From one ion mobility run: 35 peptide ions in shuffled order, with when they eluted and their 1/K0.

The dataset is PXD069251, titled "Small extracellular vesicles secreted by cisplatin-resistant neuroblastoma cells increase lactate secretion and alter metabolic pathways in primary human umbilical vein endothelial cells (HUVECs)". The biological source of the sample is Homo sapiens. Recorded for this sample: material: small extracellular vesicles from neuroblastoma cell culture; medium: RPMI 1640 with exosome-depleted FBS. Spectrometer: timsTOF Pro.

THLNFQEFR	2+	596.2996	23.0	0.882
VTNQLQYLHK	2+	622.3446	16.5	0.922
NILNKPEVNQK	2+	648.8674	13.3	0.933
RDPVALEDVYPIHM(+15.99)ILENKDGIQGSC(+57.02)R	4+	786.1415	37.9	0.970
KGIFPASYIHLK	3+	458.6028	29.5	0.792
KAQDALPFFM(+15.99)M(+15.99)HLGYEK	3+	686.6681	32.9	0.921
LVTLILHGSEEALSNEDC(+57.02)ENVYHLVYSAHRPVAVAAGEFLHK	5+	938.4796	45.7	1.101
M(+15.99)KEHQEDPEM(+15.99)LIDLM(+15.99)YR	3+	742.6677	29.3	0.879
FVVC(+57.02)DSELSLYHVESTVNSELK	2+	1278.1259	45.4	1.318
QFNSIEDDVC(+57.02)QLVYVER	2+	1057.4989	47.9	1.185
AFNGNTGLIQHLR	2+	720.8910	25.1	1.015
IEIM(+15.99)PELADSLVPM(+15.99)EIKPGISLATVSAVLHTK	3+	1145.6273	54.2	1.152
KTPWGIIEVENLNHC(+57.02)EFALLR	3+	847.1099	47.0	1.049
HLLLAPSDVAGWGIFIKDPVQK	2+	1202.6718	48.5	1.348
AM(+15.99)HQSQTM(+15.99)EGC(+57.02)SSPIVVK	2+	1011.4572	13.8	1.128
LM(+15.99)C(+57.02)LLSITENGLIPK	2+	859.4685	47.6	1.120
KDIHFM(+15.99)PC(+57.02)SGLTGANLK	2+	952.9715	23.7	1.127
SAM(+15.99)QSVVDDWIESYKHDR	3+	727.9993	33.5	0.898
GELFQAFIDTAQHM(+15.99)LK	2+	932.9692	46.4	1.182
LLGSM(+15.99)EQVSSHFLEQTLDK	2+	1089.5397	36.3	1.264
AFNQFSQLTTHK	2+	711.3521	23.4	0.989
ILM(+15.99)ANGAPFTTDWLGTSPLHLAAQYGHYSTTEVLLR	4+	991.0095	53.8	1.109
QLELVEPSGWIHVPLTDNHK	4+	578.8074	42.8	0.853
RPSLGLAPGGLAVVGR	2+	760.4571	32.1	1.035
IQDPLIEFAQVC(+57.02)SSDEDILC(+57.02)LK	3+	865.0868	57.4	1.028
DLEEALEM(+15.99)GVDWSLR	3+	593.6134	53.8	0.851
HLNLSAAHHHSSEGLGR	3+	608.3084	9.7	0.858
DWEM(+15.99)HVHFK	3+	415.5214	18.9	0.708
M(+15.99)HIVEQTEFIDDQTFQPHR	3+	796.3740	28.0	0.968
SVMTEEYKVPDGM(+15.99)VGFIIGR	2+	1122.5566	39.8	1.228
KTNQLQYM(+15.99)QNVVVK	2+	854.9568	17.4	1.085
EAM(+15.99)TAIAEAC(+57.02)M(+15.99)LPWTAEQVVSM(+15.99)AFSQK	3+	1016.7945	58.6	1.052
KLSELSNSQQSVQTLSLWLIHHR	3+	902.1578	40.1	1.108
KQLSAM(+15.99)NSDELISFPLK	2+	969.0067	36.2	1.165
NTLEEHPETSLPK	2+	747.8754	17.4	1.016